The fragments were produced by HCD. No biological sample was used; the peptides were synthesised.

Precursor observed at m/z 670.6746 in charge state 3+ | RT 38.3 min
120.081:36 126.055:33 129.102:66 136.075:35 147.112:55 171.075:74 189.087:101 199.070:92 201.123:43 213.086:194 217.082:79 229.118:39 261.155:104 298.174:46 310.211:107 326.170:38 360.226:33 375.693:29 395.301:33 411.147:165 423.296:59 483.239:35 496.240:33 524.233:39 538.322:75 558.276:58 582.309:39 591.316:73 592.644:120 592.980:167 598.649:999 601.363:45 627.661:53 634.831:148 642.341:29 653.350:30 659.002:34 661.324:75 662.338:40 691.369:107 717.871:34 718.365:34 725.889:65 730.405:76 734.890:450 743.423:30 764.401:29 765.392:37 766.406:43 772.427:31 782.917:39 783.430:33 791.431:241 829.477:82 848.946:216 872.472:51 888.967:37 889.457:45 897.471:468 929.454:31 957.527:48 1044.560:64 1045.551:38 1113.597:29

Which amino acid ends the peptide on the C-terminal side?
K, that is, lysine.

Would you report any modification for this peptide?
No modifications to list.

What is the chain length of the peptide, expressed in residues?
Its length is 18 residues.

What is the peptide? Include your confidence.
ESPDLSISHSQVEQLVNK (very strong)

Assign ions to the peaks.
129.102 [y1-H2O]; 147.112 [y1]; 189.087 [a2]; 199.070 [b2-H2O]; 201.123 [int(LS)]; 213.086 [int(PD)]; 217.082 [b2]; 229.118 [int(DL)]; 261.155 [y2]; 326.170 [int(PDL)]; 360.226 [y3]; 411.147 [b4-H2O]; 524.233 [b5-H2O]; 582.309 [y10-H2O++]; 591.316 [y10++]; 598.649 [y16+++]; 601.363 [y5]; 627.661 [y17+++]; 634.831 [y11++]; 691.369 [y12++]; 725.889 [y13-H2O++]; 730.405 [y6]; 734.890 [y13++]; 782.917 [y14-NH3++]; 791.431 [y14++]; 829.477 [y7]; 848.946 [y15++]; 888.967 [y16-NH3++]; 897.471 [y16++]; 957.527 [y8]; 1044.560 [y9]